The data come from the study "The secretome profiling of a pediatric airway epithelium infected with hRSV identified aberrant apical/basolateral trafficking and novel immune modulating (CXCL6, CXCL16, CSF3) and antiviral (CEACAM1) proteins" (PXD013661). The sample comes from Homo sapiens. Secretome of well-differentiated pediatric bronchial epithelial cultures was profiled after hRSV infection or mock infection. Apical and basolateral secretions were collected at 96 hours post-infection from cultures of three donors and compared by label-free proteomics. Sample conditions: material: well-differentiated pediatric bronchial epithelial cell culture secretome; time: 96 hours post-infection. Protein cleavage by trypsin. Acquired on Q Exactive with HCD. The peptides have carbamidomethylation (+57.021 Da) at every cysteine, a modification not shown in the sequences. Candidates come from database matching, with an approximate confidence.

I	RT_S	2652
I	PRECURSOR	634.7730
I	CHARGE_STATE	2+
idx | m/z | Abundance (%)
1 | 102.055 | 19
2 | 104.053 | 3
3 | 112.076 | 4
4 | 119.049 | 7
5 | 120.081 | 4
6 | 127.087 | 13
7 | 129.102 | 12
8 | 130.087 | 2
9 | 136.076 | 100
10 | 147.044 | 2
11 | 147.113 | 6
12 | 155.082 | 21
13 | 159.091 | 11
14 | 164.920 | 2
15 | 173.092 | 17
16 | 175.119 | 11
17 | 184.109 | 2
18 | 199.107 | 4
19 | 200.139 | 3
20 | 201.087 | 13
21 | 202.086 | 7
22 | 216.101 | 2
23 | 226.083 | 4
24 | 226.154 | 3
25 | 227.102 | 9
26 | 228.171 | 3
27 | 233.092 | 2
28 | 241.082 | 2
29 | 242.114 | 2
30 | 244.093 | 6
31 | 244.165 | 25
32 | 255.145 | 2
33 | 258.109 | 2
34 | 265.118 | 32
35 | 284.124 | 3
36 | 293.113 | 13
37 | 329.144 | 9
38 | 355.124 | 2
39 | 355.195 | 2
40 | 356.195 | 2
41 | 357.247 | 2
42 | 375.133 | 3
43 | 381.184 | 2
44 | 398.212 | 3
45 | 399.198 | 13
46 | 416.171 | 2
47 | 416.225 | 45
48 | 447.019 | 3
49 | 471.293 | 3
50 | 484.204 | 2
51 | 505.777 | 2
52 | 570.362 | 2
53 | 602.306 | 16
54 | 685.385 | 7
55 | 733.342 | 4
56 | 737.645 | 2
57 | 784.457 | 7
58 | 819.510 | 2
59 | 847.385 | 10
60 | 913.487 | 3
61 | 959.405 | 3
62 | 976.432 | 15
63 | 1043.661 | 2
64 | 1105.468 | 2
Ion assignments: 175.119 = y(1) +R | 416.225 = y(4) +PGS | 602.306 = y(5) +W | 733.342 = y(6) +M | 847.385 = y(7) +N | 976.432 = y(8) +E | 1105.468 = y(9) +E | 293.113 = b(2) +YE | 398.212 = y(4)-H2O | 399.198 = y(4)-NH3 | 959.405 = y(8)-NH3 | 265.118 = a(2) | 127.087 = PG-CO internal | 155.082 = PG internal | 226.083 = EN-H2O internal | 242.114 = PGS internal | 244.093 = EN internal | 375.133 = ENM internal | 102.055 = Imm-E | 104.053 = Imm-M | 136.076 = Imm-Y | 159.091 = Imm-W
Best candidate: YEENMWPGSR
ID confidence: high, 99%
Modified residues: none | Formula: C55H77N15O18S | Theoretical neutral mass: 1267.5292 Da | Backbone bonds with an ion: 7 of 9 | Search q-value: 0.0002 | Protein match: Mucin-16 (MUC16, Q8WXI7) | Neutral mass: 1267.531 Da | Order taken from the database: P7-S9
Another precursor seems to contribute: AEGPEVDVNLPK (2+), giving 147.113 = y(1) | 201.087 = b(2) | 244.165 = y(2) | 258.109 = b(3) | 357.247 = y(3) | 471.293 = y(4) | 484.204 = b(5) | 570.362 = y(5) | 685.385 = y(6) | 784.457 = y(7)